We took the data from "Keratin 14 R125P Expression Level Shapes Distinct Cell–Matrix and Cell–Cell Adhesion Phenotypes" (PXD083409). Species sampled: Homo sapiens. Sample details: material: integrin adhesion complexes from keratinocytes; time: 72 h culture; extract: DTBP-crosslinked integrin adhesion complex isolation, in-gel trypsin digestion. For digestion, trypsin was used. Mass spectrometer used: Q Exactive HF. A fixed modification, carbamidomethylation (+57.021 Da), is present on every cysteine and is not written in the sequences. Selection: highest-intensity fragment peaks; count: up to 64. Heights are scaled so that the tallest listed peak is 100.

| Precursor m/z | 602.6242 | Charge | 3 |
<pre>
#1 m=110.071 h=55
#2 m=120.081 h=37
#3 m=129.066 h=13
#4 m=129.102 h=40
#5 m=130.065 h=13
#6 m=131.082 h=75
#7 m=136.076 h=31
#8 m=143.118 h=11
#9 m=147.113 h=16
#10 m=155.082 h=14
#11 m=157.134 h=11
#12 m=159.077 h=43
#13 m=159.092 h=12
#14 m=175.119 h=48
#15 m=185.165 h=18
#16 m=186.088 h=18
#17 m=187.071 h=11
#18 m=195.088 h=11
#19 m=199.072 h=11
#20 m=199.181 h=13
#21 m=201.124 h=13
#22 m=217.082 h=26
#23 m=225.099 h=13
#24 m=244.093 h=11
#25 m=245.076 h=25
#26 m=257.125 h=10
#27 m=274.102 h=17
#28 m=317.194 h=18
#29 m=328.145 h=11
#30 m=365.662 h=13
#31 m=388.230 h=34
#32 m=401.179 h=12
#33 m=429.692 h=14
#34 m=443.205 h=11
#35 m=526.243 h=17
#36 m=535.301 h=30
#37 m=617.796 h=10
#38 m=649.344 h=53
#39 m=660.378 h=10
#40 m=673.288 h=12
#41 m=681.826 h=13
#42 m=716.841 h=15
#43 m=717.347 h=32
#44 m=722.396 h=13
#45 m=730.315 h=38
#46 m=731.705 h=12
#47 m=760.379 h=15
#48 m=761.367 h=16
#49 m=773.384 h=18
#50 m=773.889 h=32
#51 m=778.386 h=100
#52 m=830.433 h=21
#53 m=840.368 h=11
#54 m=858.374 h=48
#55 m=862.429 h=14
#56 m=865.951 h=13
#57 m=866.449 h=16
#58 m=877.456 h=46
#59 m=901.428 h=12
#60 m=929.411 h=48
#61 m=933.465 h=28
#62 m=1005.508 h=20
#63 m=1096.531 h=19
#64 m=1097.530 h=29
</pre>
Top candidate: HSFATEGAGAVENFAAAR [firm, 99%]
Elemental formula: C78H116N24O26
Calculated mass: 1804.8493 Da
Bond coverage: 13 of 17
Taxon: Homo sapiens
Neutral mass: 1804.851 Da
Stretches of unproven order: H1-S2, F3-A4, T5-E6
Fragment annotation:
  110.07 imm H
  120.08 imm F
  129.07 int(GA)
  159.08 int(EG-CO)
  175.12 y1
  186.09 int(GAG)
  187.07 int(EG)
  225.10 b2
  244.09 int(EN)
  257.13 int(GAGA)
  317.19 y3
  328.15 b6-H2O^2
  365.66 b7^2
  388.23 y4
  401.18 b8^2
  429.69 b9^2
  443.21 b4
  526.24 b5-H2O
  535.30 y5
  649.34 y6
  673.29 b6
  730.32 b7
  760.38 y7-H2O
  761.37 y7-NH3
  778.39 y7
  840.37 b9-H2O
  858.37 b9
  877.46 y8
  929.41 b10
  1005.51 y10